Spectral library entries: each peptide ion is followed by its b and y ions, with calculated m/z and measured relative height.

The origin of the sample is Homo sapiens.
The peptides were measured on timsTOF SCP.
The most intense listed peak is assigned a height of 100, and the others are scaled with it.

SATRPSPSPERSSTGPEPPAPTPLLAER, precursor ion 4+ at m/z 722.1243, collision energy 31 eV
448.764	100	y8++
532.809	82	y10++
581.335	90	y11++
698.420	44	y6
721.355	46	b14++
749.866	64	b15++
862.914	100	b17++
896.520	34	y8
995.485	53	b20++

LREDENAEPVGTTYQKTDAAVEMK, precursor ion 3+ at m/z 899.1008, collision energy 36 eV
278.153	78	y2
407.196	74	y3
514.262	50	b4
527.744	93	b9++
577.301	86	y5
643.305	66	b5
648.339	100	y6
828.385	90	b7
864.413	12	y8
957.427	52	b8

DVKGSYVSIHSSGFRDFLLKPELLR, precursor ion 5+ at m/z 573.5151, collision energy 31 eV
400.219	27	b4
401.287	43	y3
530.330	45	y4
627.382	99	y5
650.314	40	b6
659.325	100	b13++
700.425	40	y11++
755.477	23	y6
836.415	14	b8
845.986	72	y14++
868.561	7	y7
889.502	33	y15++
958.031	28	y16++

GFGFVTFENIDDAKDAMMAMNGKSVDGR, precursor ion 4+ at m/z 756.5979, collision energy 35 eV
205.097	40	b2
232.140	38	y2
262.119	64	b3
331.185	20	y6++
347.167	34	y3
359.696	21	y7++
409.187	55	b4
416.717	51	y8++
446.236	45	y4
482.237	36	y9++
508.255	50	b5
517.756	100	y10++
533.268	53	y5
583.276	38	y11++
609.303	15	b6
648.797	62	y12++
661.363	31	y6
684.315	47	y13++
718.384	31	y7
741.829	13	y14++
832.427	53	y8
841.395	25	y16++
864.399	25	b16++
885.414	16	b8
898.908	38	y17++
956.422	38	y18++
963.468	31	y9
1012.964	6	y19++
1034.505	28	y10
1069.985	32	y20++
1134.506	18	y21++

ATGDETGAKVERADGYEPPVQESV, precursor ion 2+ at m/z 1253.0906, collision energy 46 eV
345.140	64	b4
462.219	65	y4
658.341	57	y6
755.393	100	y7
831.384	46	b9
884.436	19	y8

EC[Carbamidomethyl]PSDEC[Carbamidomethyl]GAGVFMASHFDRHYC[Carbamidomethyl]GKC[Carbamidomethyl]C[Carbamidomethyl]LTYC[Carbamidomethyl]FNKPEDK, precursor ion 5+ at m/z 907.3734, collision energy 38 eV
262.140	33	y2
290.081	86	b2
387.133	44	b3
439.224	84	y7++
488.235	100	y4
519.240	55	y8++
589.192	38	b5
600.771	19	y9++
616.330	32	y5
718.235	35	b6
730.373	18	y6
867.868	54	y13++
877.441	17	y7
878.266	9	b7

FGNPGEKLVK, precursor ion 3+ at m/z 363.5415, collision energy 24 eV
246.181	55	y2
319.140	53	b3
359.265	27	y3
385.742	100	y7++
442.764	39	y8++
471.274	42	y9++
473.214	7	b5
487.360	47	y4
616.403	34	y5
673.424	71	y6
770.477	89	y7

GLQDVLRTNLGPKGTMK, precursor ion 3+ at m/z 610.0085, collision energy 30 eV
299.171	66	b3
331.189	46	y6++
359.699	100	y7++
379.201	48	y3
391.730	45	b7++
414.198	9	b4
416.241	75	y8++
436.222	47	y4
513.267	45	b5
555.817	24	b10++
564.317	30	y5
601.837	44	y11++
626.351	59	b6
658.379	20	y12++
661.370	44	y6
707.914	60	y13++
718.392	65	y7
725.412	39	b14++
765.427	61	y14++
782.452	8	b7
829.456	66	y15++
831.476	51	y8
841.456	25	b16++
997.543	42	b9